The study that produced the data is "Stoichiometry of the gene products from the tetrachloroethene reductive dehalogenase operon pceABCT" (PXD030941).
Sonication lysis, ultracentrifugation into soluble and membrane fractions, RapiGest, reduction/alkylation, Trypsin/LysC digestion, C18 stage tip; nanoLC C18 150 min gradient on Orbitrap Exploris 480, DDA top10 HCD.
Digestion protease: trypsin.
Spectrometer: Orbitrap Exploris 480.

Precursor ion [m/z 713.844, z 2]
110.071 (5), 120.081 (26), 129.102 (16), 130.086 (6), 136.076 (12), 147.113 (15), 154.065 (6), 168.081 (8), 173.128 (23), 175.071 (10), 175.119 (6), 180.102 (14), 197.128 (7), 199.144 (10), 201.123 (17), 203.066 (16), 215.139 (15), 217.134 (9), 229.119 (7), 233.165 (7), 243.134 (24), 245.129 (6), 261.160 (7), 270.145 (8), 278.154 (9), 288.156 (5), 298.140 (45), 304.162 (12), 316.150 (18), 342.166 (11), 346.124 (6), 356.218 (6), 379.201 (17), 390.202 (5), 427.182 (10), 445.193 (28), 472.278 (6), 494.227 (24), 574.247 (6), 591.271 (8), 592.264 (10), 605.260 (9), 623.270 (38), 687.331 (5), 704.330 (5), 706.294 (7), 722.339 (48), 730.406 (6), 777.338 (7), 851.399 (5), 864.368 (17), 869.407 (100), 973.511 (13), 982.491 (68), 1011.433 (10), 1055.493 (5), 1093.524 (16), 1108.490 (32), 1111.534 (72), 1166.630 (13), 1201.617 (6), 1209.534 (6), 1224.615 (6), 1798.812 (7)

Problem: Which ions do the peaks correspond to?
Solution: 120.081 = imm. F, 129.102 = y1-H2O, 130.086 = y1-NH3, 147.113 = y1, 173.128 = SI-CO internal, 175.071 = a2, 201.123 = SI internal, 203.066 = b2, 215.139 = IE-CO internal, 229.119 = VE internal, 233.165 = LF-CO internal, 243.134 = IE internal, 261.160 = LF internal, 278.154 = y2, 288.156 = a3, 298.140 = b3-H2O, 316.150 = b3, 346.124 = EDT internal, 356.218 = IEL internal, 379.201 = y3, 390.202 = ELF internal, 427.182 = b4-H2O, 445.193 = b4, 494.227 = y4, 605.260 = y5-H2O, 623.270 = y5, 687.331 = b6-H2O, 704.330 = y6-H2O, 722.339 = y6, 851.399 = y7-H2O, 869.407 = y7, 982.491 = y8, 1093.524 = y9-H2O, 1111.534 = y9, 1224.615 = y10

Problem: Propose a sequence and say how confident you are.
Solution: DSIELFVEDTMK - 0.99

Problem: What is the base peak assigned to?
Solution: Identity of m/z 869.407: y7 - the last 7 residues (FVEDTMK), charge 1+.

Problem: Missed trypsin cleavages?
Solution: Count: 0.

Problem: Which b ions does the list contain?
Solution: b2, b3 and b4.